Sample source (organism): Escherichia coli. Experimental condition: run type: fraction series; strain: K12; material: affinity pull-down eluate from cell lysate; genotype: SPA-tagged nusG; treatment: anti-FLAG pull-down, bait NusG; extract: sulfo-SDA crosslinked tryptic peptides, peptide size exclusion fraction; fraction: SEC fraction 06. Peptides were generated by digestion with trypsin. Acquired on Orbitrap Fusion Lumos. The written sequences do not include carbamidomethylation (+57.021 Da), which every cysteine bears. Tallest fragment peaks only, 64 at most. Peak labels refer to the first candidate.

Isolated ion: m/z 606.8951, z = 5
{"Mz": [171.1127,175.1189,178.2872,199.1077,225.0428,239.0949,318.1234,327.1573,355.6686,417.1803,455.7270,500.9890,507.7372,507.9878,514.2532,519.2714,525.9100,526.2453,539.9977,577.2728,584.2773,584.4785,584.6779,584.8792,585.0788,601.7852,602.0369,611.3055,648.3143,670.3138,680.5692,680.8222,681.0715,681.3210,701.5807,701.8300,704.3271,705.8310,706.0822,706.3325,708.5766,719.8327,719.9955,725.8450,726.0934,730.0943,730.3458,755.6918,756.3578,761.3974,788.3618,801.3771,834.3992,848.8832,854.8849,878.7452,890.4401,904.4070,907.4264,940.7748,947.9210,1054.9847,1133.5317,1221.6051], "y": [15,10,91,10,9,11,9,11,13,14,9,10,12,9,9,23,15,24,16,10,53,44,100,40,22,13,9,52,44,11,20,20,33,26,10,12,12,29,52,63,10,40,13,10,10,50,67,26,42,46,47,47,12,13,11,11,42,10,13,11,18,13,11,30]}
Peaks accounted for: 175.1189 (y1), 318.1234 (y2-17), 417.1803 (int(PTSM)), 514.2532 (y8^2), 519.2714 (y4), 525.9100 (y13^3), 526.2453 (y13^3 isotope), 584.2773 (y26^5), 584.4785 (y26^5 isotope), 584.6779 (y26^5 2nd isotope), 584.8792 (y26^5 3rd isotope), 611.3055 (y10^2), 648.3143 (y5), 719.8327 (y12^2), 755.6918 (y20^3), 761.3974 (y6), 788.3618 (y13^2), 801.3771 (y21^3), 834.3992 (y22^3), 890.4401 (y7), 904.4070 (y15^2), 940.7748 (y25^3), 947.9210 (y16^2), 1054.9847 (y18^2), 1221.6051 (y10)
Best match: IPTSMVHGVTLSTMHGCPPHEIEAICR
Match probability: 0.99
PTMs: only the fixed ones
Molecular formula: C128H208N38O39S4
Calculated mass: 3029.4344 Da
Precursor error: +1.6 ppm
Matched intensity: 49%
Species: Escherichia coli
Residues the ladder does not order: T3-M5, G8-V9, T10-L11, T13-M14, G16-C17, A24-C26